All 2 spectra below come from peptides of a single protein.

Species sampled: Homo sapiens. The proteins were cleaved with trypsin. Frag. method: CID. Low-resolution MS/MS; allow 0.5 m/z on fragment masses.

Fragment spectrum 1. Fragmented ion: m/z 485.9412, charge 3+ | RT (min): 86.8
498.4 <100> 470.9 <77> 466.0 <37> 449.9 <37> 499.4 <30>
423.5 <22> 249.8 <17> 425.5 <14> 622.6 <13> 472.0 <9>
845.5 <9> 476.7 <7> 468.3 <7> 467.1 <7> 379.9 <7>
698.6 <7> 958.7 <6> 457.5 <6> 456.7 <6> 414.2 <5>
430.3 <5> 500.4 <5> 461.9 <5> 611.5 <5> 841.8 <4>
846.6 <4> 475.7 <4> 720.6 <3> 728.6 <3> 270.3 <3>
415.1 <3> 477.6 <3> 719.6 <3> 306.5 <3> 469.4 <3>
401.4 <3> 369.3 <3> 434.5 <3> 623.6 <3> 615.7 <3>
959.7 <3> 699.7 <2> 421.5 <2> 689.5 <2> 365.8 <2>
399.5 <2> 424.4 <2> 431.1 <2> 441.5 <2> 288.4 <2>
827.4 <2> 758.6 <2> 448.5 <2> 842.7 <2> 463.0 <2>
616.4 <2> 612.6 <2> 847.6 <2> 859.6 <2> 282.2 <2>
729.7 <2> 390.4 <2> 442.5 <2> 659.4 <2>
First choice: VLRDGGC(cam)SLPILR (confidence 99%)
Assigned peaks: 249.8 y4^2, 270.3 y2-H2O, 369.3 b3, 379.9 b7^2, 401.4 y3, 423.5 b8^2, 470.9 b9-H2O^2, 498.4 y4, 499.4 y4 isotope, 611.5 y5, 612.6 y5 isotope, 622.6 y11^2, 698.6 y6, 699.7 y6 isotope, 845.5 b8, 846.6 b8 isotope, 958.7 b9, 959.7 b9 isotope

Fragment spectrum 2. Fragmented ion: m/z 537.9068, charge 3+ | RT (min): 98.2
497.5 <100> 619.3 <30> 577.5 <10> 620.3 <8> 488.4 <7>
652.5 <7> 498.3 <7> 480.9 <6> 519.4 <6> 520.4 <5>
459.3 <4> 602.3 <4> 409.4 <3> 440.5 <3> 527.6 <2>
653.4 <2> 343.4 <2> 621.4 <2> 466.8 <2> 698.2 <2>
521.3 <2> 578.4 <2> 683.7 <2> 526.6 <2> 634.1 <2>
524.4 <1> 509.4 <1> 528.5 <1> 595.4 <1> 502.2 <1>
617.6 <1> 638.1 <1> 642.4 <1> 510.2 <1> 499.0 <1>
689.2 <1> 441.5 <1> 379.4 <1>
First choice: GC(cam)QLC(cam)PPFGSEGFR (confidence 99%)
Assigned peaks: 459.3 b4, 480.9 b8^2, 497.5 y9^2, 577.5 y10^2, 602.3 b5-NH3, 619.3 b5, 620.3 b5 isotope, 652.5 y6, 653.4 y6 isotope

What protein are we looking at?
Latent-transforming growth factor beta-binding protein 4 (LTBP4, Q8N2S1).